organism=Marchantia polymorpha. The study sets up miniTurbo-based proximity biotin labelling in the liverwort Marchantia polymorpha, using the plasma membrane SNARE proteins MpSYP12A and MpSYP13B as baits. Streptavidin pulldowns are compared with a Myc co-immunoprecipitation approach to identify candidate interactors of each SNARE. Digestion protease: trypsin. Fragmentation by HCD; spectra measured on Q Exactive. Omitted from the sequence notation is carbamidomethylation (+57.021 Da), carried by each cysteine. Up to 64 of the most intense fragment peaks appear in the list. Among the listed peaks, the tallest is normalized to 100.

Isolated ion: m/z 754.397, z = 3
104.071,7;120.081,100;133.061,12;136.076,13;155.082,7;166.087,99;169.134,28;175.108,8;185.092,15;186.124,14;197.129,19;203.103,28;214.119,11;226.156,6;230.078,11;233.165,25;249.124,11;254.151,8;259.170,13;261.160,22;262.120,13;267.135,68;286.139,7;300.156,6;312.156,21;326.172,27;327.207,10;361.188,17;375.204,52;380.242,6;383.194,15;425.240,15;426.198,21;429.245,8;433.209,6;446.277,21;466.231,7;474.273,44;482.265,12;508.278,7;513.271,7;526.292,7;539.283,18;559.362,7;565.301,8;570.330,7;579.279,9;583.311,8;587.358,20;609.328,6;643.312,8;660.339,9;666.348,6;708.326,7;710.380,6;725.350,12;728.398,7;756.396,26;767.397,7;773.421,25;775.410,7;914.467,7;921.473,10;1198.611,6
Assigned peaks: 120.081 Imm-F, 155.082 int GP, 166.087 y1, 169.134 int PV-CO, 175.108 int TT-CO, 185.092 int TT-H2O, 186.124 int NV-CO, 197.129 int PV, 203.103 int TT, 214.119 int NV, 230.078 int DN, 233.165 a2, 249.124 y2-H2O, 254.151 int GPV, 261.160 b2, 262.120 int FN, 267.135 y2, 300.156 int LGE, 312.156 int PVD, 326.172 int EPV, 361.188 int FNV, 375.204 b3, 383.194 int GEPV, 425.240 int PVEV, 426.198 int PVDN, 446.277 a4, 474.273 b4, 526.292 int PVEVT, 539.283 int PVDNL, 559.362 a5, 570.330 b5-NH3, 587.358 b5, 756.396 b7-NH3, 773.421 b7, 1198.611 b11
Proposed sequence: IFNVLGEPVDNLGPVEVTTTF (prob. 90%)
PTMs: none
Molecular formula: C104H161N23O33
Intensity explained: 78%
Backbone bonds with an ion: 8 of 20
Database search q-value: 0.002
Species: Marchantia polymorpha
Precursor neutral mass: 2260.169 Da
Termini: one end was not made by the enzyme
Residues the ladder does not order: I1-F2, G6-E7, P8-N11, L12-T19